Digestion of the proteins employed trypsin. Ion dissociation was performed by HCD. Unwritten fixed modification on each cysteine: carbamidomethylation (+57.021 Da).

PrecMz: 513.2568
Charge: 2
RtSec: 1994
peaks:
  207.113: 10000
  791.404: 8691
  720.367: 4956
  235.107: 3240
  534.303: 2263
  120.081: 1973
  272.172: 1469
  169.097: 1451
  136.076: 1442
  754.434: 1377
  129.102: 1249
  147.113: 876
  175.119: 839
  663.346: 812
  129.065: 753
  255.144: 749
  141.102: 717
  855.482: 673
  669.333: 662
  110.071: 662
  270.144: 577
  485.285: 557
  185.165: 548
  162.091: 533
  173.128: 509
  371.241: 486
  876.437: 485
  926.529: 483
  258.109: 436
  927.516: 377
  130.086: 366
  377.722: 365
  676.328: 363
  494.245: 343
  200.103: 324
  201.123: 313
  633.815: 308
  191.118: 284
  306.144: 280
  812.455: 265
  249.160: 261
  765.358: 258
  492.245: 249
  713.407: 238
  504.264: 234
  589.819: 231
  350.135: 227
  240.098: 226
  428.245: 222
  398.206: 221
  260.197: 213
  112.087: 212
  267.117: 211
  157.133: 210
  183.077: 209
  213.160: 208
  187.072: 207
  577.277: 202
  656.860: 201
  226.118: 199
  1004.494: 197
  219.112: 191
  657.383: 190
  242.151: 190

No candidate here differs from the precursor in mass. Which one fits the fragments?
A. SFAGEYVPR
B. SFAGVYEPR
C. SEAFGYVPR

Answer: A

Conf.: 99%
Peaks accounted for: {"y1": 175.119, "y2": 272.172, "y3": 371.241, "y4": 534.303, "y5": 663.346, "y6": 720.367, "y7": 791.404, "b2": 235.107, "b3": 306.144, "y2-NH3": 255.144, "a2": 207.113, "int(AG)": 129.065, "int(GE)": 187.072, "int(FA-CO)": 191.118, "int(FA)": 219.112, "int(AGE-H2O)": 240.098, "int(AGE)": 258.109, "int(GEY)": 350.135, "immonium R-NH3": 112.087, "immonium F": 120.081, "immonium Y": 136.076}